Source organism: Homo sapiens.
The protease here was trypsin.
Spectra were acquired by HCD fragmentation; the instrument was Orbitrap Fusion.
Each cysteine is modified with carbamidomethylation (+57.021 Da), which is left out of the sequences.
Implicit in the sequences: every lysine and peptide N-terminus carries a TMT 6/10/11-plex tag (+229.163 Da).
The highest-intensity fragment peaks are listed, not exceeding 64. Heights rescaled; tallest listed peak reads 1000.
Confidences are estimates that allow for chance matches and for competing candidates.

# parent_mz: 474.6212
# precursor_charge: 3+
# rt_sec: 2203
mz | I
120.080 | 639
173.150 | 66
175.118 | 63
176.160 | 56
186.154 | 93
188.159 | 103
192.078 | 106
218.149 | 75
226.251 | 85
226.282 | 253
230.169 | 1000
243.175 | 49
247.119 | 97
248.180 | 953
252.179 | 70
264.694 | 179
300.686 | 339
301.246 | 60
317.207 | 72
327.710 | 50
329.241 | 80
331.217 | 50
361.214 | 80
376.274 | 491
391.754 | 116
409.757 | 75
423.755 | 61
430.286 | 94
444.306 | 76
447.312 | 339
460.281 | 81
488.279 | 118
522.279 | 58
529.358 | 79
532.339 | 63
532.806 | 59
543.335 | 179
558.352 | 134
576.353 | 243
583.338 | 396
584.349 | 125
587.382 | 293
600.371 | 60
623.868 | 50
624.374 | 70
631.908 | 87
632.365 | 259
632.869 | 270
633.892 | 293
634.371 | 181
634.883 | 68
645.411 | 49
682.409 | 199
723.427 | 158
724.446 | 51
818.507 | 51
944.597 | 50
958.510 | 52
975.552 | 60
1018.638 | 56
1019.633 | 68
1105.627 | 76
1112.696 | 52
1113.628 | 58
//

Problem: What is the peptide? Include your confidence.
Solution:
#1 VRDVFEAK, probability 99%

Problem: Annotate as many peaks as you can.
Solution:
- y1, 376.274
- y2, 447.312
- y3, 576.353
- y4, 723.427
- b1, 329.241
- b2++, 243.175
- b3, 600.371
- b3++, 300.686
- b5++, 423.755
- b6, 975.552
- b6++, 488.279
- y2-NH3, 430.286
- y3-H2O, 558.352
- b3-NH3, 583.338
- b4-NH3, 682.409
- b6-NH3, 958.510
- a1, 301.246
- imm. F, 120.080
- tag ion, 230.169

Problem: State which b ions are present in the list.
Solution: b1, b2, b3, b5 and b6.

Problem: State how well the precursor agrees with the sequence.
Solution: With a calculated m/z of 474.6221, the error comes to -1.8 ppm.